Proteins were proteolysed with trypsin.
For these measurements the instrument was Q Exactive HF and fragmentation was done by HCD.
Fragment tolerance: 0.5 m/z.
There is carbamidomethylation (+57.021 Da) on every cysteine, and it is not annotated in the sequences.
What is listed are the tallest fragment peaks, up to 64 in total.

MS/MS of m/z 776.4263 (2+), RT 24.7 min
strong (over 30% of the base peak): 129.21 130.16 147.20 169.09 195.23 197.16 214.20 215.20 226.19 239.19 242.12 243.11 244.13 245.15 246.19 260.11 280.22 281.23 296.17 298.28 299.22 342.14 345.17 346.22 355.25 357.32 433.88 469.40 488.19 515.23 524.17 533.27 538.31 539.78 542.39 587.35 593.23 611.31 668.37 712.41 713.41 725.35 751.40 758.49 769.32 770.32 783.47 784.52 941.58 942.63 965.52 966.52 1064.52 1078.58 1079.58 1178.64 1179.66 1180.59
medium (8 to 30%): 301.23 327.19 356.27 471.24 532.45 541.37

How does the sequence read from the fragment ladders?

For the precursor at m/z 776.4263 in charge state 2+, the neutral mass is 1550.838 Da.

Here is the y series, read from the C-terminus and starting from water plus a proton (19.018):
y1 147.20: +128.18 = K/Q
y2 246.19: +98.99 = V
y4 488.19: +242.00 = maybe E + L/I, or K/Q + N; order not shown
y5 587.35: +99.16 = V
y7 783.47: +196.12 = maybe P + V; order not shown
y9 941.58: +158.11 = maybe A + S, or G + T; order not shown
y10 1078.58: +137.00 = H
y11 1179.66: +101.08 = T
Subtracting the last y ion from MH+: 372.19 = maybe W + W

b series read N-terminus first; origin at a proton (1.007):
b 260.11: +259.10 = maybe C(+57.02) + V, or K/Q + M; order not shown
b 611.31: +351.20 = residues left unassigned
b 668.37: +57.06 = G
b 769.32: +100.95 = T
b 965.52: +196.20 = maybe P + V; order not shown
b 1064.52: +99.00 = V
b 1178.64: +114.12 = N
Difference between MH+ less water and the last b ion: 355.19 = residues left unassigned

Joining the ladders at b 260.11 and y 1179.66: 113.08 = L/I
Joining the ladders at b 1178.64 and y 246.19: 128.02 = K/Q

The steps fix [gap 259.10]LTHGT[gap 196.20]VN(K/Q)V(K/Q), where a mass stands for residues that they leave open. L stands for leucine or isoleucine, which have the same mass.

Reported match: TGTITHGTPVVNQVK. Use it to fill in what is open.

Gap 259.10 -> TGT (259.117)
Gap 196.20 -> PV (196.121)
The whole peptide comes to 1550.842 Da, against 1550.838 measured.

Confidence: near certain, 99%
Peaks accounted for:
- y1, 147.20
- b3-H2O, 242.12
- y2, 246.19
- b3, 260.11
- y4-NH3 or y9^2, 471.24
- y4, 488.19
- y10^2, 539.78
- y5, 587.35
- b6, 611.31
- b7, 668.37
- b8-H2O, 751.40
- b8, 769.32
- b8 M+1, 770.32
- y7, 783.47
- y7 M+1, 784.52
- y9, 941.58
- y9 M+1, 942.63
- b10, 965.52
- b10 M+1, 966.52
- b11, 1064.52
- y10, 1078.58
- y10 M+1, 1079.58
- b12, 1178.64
- y11, 1179.66
- y11 M+1, 1180.59